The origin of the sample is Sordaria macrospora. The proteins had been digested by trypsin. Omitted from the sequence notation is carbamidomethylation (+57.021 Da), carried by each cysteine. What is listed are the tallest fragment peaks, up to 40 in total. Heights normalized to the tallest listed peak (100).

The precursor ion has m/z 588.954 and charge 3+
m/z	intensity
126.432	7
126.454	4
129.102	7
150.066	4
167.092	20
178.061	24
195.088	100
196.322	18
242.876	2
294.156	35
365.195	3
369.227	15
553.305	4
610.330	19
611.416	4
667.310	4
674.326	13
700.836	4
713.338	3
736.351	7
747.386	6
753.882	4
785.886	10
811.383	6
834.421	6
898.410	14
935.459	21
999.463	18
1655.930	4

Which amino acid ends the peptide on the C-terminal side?
R, arginine.

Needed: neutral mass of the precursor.
1763.840 Da, from (m/z − 1.00728) × 3.

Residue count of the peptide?
Length: 17 residues.

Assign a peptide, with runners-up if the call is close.
1. GHVASTNVTSHGM[Oxidation]TPPR [firm, 99%]

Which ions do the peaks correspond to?
195.088 = b2; 294.156 = b3; 167.092 = a2; 610.330 = y6-CH4SO; 999.463 = y9; 369.227 = y3; 898.410 = y8; 674.326 = y6; 785.886 = y15^2; 736.351 = y14^2; 811.383 = y7; 834.421 = y8-CH4SO; 747.386 = y7-CH4SO; 700.836 = y13^2; 553.305 = y5-CH4SO; 753.882 = y15-CH4SO^2; 667.310 = b7; 365.195 = b4

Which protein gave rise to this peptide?
Cobalamin-independent methionine synthase MetE C-terminal/archaeal domain-containing protein (SMACR_06023, A0A8S8ZCZ2), residues 158 to 174.